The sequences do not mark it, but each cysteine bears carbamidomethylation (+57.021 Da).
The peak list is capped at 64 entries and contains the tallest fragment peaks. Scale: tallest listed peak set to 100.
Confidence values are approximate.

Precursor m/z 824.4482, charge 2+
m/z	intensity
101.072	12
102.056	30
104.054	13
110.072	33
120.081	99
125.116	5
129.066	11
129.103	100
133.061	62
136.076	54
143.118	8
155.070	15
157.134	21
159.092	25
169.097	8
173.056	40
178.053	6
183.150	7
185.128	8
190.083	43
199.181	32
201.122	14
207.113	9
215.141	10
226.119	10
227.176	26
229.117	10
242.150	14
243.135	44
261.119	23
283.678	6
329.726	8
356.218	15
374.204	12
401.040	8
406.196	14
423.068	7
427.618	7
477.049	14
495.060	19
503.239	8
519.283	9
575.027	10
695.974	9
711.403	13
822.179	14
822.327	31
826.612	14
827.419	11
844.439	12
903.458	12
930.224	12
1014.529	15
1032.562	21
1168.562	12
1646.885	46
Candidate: ILEYLTAEVLELAGN - 0.99
PTMs: none; Chemical formula: C75H122N16O25; Theoretical neutral mass: 1646.8767 Da; Precursor error: +3.1 ppm; Matched intensity: 36%; Cleavages seen: 9 of 14; Precursor neutral mass: 1646.882 Da; Residues whose order the peaks leave open: L5-A7, E8-V9, L10-E11
Interpreted peaks: 133.061 y1 +N | 190.083 y2 +G | 261.119 y3 +A | 374.204 y4 +L | 844.439 y8 | 227.176 b2 +IL | 356.218 b3 +E | 519.283 b4 +Y | 1032.562 b9 | 173.056 y2-17 | 827.419 y8-17 | 199.181 a2 | 242.150 internal LAG | 406.196 internal LEY | 102.056 immonium E | 136.076 immonium Y

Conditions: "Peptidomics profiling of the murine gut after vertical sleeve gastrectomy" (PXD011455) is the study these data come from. Sample species: Mus musculus. The study asks whether raised plasma GLP-1 and PYY after bariatric surgery come from changes in gut hormone production. Peptides were profiled in stomach, intestinal regions and pancreas of mice after vertical sleeve gastrectomy or sham surgery. Sample details: extract: 80% acetonitrile supernatant, HLB solid phase extraction, reduced and alkylated peptides. The samples were not digested with a protease. Recorded on Q Exactive.